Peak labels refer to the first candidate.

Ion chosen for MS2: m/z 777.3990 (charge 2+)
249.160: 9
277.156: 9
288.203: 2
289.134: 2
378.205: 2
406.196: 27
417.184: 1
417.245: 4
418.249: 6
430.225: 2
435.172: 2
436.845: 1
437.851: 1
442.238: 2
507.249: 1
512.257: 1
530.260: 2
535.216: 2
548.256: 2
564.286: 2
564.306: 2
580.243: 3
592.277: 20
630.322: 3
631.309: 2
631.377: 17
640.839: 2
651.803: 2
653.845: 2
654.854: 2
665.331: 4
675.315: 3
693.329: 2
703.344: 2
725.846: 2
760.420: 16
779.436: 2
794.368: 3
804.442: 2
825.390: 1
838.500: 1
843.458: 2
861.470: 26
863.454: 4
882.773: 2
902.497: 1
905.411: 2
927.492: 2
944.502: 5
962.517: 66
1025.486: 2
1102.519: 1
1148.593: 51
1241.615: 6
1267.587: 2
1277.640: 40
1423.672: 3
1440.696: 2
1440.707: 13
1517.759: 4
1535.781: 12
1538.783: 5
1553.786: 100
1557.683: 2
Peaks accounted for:
y2	288.203
y3	417.245
y4	631.377
y5	760.420
y6	861.470
y7	962.517
y8	1148.593
y9	1277.640
y10	1440.696
b2	277.156
b3	406.196
b4	592.277
b5	693.329
b6	794.368
y6-18	843.458
y7-18	944.502
y9-18^2	630.322
y10-17	1423.672
b5-18	675.315
b7-18	905.411
a2	249.160
a3	378.205
a4	564.286
a5	665.331
precursor	1553.786
internal-YEWT	580.243
Interpretation: LYEWTTEK(hib)ELR (good, 90%)
PTMs: hydroxyisobutyrylation on K8
Monoisotopic mass: 1552.7773 Da
Precursor error: +3.9 ppm
Matched intensity: 81%
Bond coverage: 9 of 10
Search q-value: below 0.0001
From protein: DNA damage-binding protein 1 (Ddb1, Q3U1J4)
Position in protein: 890-900
Precursor neutral mass: 1552.783 Da
Residues the ladder does not order: L10-R11

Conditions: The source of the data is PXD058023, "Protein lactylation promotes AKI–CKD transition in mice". Biological source: Mus musculus. Sample details: material: kidney. Proteolytic enzyme: trypsin. Instrument = timsTOF Pro. These are deconvoluted peaks, so an ion of higher charge, the precursor included, can appear at its 1+ m/z.